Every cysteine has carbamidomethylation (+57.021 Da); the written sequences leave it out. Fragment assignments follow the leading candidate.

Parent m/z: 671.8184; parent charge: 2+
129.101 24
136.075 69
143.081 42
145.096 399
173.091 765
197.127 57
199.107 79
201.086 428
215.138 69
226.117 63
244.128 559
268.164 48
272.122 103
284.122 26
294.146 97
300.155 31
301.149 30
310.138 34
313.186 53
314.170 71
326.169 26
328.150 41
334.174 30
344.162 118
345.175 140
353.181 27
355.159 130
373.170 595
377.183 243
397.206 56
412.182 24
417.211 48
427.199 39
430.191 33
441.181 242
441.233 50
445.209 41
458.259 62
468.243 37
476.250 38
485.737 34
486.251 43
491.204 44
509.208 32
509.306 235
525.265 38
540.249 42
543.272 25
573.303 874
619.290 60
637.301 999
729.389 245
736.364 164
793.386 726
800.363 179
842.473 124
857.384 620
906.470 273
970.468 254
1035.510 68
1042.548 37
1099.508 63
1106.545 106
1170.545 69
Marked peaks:
294.15	y2+
441.18	y3+
540.25	y4+
637.30	y5+
800.36	y6+
857.38	y7+
970.47	y8+
485.74	y8++
1099.51	y9+
1170.55	y10+
173.09	b2+
244.13	b3+
373.17	b4+
486.25	b5+
543.27	b6+
129.10	y1-H2O+
377.18	y3-CH4SO+
476.25	y4-CH4SO+
573.30	y5-CH4SO+
736.36	y6-CH4SO+
793.39	y7-CH4SO+
906.47	y8-CH4SO+
1035.51	y9-CH4SO+
1106.55	y10-CH4SO+
226.12	b3-H2O+
355.16	b4-H2O+
468.24	b5-H2O+
525.27	b6-H2O+
145.10	a2+
345.18	a4+
458.26	a5+
143.08	int(AA)
197.13	int(PV)
201.09	int(AE)
272.12	int(AAE)
300.16	int(EIG)
314.17	int(AEI)
334.17	int(IGY)
344.16	int(PVM[Oxidation])
417.21	int(GYPV)
136.08	Y immonium
Best hit: TAAEIGYPVM[Oxidation]M[Oxidation]K - almost certain, 99%
Formula: C58H95N13O19S2 | Monoisotopic mass: 1341.6309 Da | Error: -6.4 ppm | Explained intensity: 86% | Protein match: Biotin carboxylase (Fjoh_0644, A5FM87) | Position in protein: 147-158 | Measured neutral mass: 1341.622 Da

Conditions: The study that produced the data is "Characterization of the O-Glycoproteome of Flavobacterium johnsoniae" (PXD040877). organism=Flavobacterium johnsoniae UW101. Proteolytic enzyme: trypsin. Tandem mass spectra were obtained on Orbitrap Fusion Lumos.